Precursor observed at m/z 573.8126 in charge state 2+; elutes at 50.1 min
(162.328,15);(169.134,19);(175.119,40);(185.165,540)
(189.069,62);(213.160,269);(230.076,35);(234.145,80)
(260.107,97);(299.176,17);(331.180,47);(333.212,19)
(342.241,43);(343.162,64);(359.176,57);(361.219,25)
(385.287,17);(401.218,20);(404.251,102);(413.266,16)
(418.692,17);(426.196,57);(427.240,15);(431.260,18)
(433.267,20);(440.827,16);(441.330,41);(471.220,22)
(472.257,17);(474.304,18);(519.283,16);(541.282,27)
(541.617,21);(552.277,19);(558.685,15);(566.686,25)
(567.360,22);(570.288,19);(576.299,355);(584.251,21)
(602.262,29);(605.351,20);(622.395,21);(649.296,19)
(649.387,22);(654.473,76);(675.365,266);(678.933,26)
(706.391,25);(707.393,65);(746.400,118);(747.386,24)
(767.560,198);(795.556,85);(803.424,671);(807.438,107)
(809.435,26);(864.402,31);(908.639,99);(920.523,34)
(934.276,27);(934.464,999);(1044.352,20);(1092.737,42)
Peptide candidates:
1. VIMGAVGDAVSK - 99%
Explained intensity: 69%
Bonds covered: 9 of 11
Observed mass: 1145.611 Da
Stretches of unproven order: V1-I2, S11-K12
Annotation: y2 (234.145) | y3 (333.212) | y4 (404.251) | y5 (519.283) | y6 (576.299) | y7 (675.365) | y8 (746.400) | y9 (803.424) | y10 (934.464) | b2 (213.160) | b4 (401.218) | b5 (472.257) | a2 (185.165) | int MG (189.069) | int MGA (260.107) | int AVGD (343.162) | int MGAV (359.176)

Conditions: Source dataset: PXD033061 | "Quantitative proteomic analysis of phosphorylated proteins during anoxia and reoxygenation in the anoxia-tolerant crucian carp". The sample was sourced from Carassius carassius. Sample conditions: material: brain; extract: phosphopeptides (TiO2 enrichment). The digesting enzyme was trypsin. Spectrometer: Q Exactive.